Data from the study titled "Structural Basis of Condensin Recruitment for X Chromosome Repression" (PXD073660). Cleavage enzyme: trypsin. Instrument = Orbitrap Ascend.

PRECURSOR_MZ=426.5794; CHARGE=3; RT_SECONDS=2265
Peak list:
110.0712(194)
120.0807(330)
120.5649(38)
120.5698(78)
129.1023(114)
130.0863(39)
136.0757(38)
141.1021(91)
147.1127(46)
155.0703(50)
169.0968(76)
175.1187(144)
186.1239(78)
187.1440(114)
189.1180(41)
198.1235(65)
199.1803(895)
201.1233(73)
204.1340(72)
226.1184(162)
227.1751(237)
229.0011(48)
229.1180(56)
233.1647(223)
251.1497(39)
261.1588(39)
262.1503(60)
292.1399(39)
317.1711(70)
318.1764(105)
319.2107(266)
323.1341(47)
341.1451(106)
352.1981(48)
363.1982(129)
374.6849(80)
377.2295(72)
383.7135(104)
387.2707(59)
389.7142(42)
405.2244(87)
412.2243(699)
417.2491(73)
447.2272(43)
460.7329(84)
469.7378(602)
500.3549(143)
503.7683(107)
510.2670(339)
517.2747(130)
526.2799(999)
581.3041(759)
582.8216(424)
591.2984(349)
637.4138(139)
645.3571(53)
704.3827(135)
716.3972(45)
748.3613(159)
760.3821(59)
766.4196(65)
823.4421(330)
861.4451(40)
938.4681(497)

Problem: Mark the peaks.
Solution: 120.08 is immonium F, 175.12 is y1, 199.18 is a2, 201.12 is internal ID-CO, 227.18 is b2, 229.12 is internal ID, 262.15 is y2, 363.20 is y3, 383.71 is y6^2, 412.22 is y7^2, 460.73 is y8-H2O^2, 469.74 is y8^2, 510.27 is y4, 517.27 is y9-H2O^2, 526.28 is y9^2, 581.30 is y5, 582.82 is y10^2, 766.42 is y6, 823.44 is y7, 938.47 is y8

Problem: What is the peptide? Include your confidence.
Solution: ILIDGK(+57.02)AFTSR, 0.90

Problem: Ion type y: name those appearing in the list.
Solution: y1, y2, y3, y4, y5, y6, y7, y8, y9 and y10.

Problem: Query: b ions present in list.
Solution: b2.